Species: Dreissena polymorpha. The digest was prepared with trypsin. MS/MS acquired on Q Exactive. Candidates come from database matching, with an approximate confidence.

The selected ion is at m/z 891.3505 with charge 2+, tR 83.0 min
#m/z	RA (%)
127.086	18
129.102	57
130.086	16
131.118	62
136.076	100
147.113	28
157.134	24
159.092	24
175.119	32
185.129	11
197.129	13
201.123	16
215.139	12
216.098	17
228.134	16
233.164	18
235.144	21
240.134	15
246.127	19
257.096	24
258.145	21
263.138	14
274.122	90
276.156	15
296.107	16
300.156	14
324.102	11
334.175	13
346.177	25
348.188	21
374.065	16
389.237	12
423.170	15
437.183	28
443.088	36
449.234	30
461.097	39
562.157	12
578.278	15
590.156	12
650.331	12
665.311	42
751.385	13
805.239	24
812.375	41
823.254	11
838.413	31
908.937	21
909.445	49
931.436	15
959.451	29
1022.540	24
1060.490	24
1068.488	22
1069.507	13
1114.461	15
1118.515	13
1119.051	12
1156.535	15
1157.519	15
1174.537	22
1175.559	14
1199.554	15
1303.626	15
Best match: C[Pyro-carbamidomethyl]DDSFNTFFSETGSGK
ID confidence: more likely than not
Neutral mass: 1780.686 Da
Fragment annotation:
mz,ion
147.113,y1+
348.188,y4+
449.234,y5+
578.278,y6+
665.311,y7+
812.375,y8+
959.451,y9+
1060.490,y10+
1174.537,y11+
374.065,b3+
461.097,b4+
823.254,b7+
129.102,y1-H2O+
130.086,y1-NH3+
1156.535,y11-H2O+
1157.519,y11-NH3+
443.088,b4-H2O+
590.156,b5-H2O+
805.239,b7-H2O+